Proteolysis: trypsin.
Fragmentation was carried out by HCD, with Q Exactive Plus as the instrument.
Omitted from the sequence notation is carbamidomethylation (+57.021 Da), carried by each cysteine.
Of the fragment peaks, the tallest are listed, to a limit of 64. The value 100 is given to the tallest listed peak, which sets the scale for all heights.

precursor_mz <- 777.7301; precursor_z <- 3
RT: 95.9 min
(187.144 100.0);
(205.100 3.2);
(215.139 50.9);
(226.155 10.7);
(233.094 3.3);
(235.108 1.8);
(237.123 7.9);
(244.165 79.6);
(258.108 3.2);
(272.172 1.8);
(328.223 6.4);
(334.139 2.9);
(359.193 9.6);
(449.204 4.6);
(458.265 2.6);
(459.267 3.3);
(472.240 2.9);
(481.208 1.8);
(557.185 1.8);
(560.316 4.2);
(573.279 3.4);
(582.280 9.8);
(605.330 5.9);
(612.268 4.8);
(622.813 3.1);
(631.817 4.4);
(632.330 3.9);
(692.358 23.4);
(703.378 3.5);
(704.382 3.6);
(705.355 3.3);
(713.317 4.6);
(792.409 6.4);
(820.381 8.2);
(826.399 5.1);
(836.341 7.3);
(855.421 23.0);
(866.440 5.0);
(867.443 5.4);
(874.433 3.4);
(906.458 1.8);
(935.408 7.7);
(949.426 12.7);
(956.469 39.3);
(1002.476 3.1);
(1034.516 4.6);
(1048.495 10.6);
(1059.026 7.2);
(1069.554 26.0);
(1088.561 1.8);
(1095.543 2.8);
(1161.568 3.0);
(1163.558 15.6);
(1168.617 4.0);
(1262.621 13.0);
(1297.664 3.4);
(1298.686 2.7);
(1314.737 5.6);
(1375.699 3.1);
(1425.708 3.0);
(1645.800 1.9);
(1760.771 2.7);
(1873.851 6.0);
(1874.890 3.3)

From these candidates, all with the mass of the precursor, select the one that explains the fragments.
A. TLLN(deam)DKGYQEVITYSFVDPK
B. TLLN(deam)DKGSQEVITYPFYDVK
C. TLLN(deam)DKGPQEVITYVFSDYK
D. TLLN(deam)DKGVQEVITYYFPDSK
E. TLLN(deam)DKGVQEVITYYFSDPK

TLLN(deam)DKGYQEVITYSFVDPK, listed as A. Matches (b and y ions) = 23 for A, 5 for B, 5 for C, 5 for D and 7 for E.

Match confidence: probable, 95%
What each peak is:
244.165 y2
359.193 y3
458.265 y4
605.330 y5
692.358 y6
855.421 y7
956.469 y8
1069.554 y9
1168.617 y10
1297.664 y11
1425.708 y12
1645.800 y14
1002.476 y17++
1059.026 y18++
215.139 b2
328.223 b3
906.458 b8
1034.516 b9
1163.558 b10
582.280 b10++
1262.621 b11
631.817 b11++
1375.699 b12
226.155 y2-H2O
573.279 b10-H2O++
622.813 b11-H2O++
187.144 a2
235.108 internal SF
258.108 internal QE
449.204 internal SFVD
472.240 internal LN(deam)DK